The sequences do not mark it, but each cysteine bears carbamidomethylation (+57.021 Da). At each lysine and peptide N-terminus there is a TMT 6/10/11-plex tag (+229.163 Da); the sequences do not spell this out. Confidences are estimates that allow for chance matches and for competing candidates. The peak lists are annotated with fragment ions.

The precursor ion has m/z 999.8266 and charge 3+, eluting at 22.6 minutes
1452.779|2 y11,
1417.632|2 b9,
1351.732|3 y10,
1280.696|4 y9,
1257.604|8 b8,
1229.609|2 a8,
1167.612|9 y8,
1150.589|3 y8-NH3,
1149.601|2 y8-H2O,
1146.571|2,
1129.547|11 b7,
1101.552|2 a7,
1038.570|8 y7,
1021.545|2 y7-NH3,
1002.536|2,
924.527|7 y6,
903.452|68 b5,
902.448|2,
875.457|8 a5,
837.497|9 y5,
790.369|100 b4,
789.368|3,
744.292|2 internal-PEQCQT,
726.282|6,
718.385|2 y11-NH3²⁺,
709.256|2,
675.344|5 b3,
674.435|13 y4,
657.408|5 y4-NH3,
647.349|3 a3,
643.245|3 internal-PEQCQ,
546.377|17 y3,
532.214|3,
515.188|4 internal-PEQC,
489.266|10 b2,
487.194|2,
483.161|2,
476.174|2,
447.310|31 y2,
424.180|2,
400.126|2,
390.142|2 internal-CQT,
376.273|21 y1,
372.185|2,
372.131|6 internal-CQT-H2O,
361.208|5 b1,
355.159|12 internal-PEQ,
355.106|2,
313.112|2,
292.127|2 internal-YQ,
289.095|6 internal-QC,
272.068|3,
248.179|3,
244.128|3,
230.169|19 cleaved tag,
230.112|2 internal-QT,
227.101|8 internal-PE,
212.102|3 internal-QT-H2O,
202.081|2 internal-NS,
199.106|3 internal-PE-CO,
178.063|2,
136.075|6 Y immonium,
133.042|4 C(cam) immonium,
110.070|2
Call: MQWDIPEQCQTAIENSYQVAK
How sure: 0.99
Next best: none in contention
PTMs: only the fixed ones
Chemical formula: C125[13C]8H207N31[15N]2O41S2
Bond coverage: 19 of 20
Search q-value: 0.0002
Observed mass: 2996.458 Da

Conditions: Digestion protease: trypsin. Fragmentation = HCD.